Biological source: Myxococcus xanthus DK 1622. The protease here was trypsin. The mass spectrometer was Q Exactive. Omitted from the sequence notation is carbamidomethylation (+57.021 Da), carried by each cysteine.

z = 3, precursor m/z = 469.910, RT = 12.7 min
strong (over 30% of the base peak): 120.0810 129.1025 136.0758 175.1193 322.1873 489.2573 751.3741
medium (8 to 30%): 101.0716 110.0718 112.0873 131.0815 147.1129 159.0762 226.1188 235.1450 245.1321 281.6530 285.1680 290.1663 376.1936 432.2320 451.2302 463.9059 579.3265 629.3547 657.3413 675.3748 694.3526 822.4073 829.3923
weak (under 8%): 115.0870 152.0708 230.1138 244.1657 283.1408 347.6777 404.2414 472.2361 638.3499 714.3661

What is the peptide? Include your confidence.
- RQFGPAGDKEFR (99%)

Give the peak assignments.
175.1193,y(1)
322.1873,y(2)
451.2302,y(3)
226.1188,y(3)++
579.3265,y(4)
290.1663,y(4)++
694.3526,y(5)
347.6777,y(5)++
751.3741,y(6)
376.1936,y(6)++
822.4073,y(7)
285.1680,b(2)
432.2320,b(3)
489.2573,b(4)
245.1321,b(4)++
657.3413,b(6)
714.3661,b(7)
829.3923,b(8)
281.6530,y(4)-NH3++
472.2361,b(4)-NH3
404.2414,a(3)
629.3547,a(6)
463.9059,p-H2O+++
283.1408,int(GPAG)
101.0716,Q immonium
112.0873,R-NH3 immonium
120.0810,F immonium

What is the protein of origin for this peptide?
acyl-CoA oxidase (MXAN_6432, Q1CYG7), residues 347 to 358.

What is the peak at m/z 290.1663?
Peak at m/z 290.1663, assigned y(4)++: the last 4 residues (KEFR), charge 2+.